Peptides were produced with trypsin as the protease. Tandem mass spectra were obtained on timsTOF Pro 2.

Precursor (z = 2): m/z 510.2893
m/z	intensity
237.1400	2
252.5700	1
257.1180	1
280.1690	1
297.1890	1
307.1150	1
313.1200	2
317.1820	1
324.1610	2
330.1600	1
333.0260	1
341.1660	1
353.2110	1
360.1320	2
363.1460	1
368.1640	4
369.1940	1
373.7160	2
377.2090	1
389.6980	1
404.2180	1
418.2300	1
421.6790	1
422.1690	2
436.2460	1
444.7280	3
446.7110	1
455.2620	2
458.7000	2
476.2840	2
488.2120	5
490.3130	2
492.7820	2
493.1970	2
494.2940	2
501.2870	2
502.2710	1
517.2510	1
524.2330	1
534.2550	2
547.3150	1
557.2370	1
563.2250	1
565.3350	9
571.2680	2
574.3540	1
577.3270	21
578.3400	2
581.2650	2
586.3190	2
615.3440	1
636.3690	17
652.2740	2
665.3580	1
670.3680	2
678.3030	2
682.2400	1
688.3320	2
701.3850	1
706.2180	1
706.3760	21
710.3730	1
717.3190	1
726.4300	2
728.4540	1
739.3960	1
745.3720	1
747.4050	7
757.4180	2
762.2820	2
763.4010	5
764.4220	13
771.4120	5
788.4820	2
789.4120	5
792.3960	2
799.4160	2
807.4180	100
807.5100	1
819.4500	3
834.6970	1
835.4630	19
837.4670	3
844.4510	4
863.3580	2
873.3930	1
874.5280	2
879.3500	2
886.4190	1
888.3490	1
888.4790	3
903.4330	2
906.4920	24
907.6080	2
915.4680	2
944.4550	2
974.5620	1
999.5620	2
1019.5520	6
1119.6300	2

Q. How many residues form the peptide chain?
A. Its length is 9 residues.

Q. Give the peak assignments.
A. [(377.2090, "y3"), (476.2840, "y4"), (577.3270, "y5"), (706.3760, "y6"), (807.4180, "y7"), (404.2180, "y7(2+)"), (906.4920, "y8"), (280.1690, "y5-H2O(2+)"), (789.4120, "y7-H2O"), (888.4790, "y8-H2O"), (501.2870, "precursor-H2O(2+)")]

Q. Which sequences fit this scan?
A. IVTETVTTR
Confidence: 0.99
Runners-up: n/a

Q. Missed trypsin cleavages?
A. No missed cleavages.

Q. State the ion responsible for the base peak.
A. What appears at m/z 807.4180 is y7, namely the last 7 residues (TETVTTR), charge 1+.

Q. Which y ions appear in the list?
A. y3, y4, y5, y6, y7 and y8.

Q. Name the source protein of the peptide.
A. Collagen alpha-1(XVII) chain (COL17A1, Q9UMD9), residues 18 to 26.